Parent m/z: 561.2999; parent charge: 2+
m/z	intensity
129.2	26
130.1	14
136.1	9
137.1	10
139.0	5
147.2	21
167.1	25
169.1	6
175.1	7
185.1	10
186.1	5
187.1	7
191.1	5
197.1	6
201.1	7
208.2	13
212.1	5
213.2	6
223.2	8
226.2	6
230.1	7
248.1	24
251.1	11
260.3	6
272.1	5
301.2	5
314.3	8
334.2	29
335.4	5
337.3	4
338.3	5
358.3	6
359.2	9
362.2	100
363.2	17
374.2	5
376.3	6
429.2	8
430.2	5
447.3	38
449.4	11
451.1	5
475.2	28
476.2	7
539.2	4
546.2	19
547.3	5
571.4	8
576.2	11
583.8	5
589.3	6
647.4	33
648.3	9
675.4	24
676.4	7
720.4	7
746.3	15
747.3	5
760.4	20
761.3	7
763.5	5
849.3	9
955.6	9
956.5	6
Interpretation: [Ammonia-loss]-QLHLAEAQTK
ID confidence: 0.99
Modified residues: ammonia loss on the N-terminus
Chemical formula: C49H80N14O16
Precursor mass error: -2.2 ppm
Share of listed intensity explained: 65%
Bond coverage: 8 of 9
From protein: Ribosome-binding protein 1 (Rrbp1, Q99PL5)
Taxon: Mus musculus
Measured neutral mass: 1120.585 Da
Residues whose order the peaks leave open: Q1-L2
Peak annotations:
ion	m/z
y1-H2O	129.2
y1	147.2
a2	197.1
b2-NH3	208.2
y2-H2O	230.1
y2	248.1
a3	334.2
y3-H2O	358.3
y3-NH3	359.2
b3	362.2
b3 13C	363.2
y3	376.3
y4	447.3
y8^2	449.4
b4	475.2
b4 13C	476.2
b5	546.2
b5 13C	547.3
y5	576.2
y6	647.4
y6 13C	648.3
b6	675.4
b6 13C	676.4
b7	746.3
b7 13C	747.3
y7	760.4
y7 13C	761.3

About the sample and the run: Sample origin: Mus musculus. Conditions of this sample: material: spinal cord lysate; extract: SDS-PAGE gel slice, in-gel trypsin digest. Analysis was carried out on Orbitrap Fusion Lumos. Expect fragment mass errors of up to 0.5 m/z.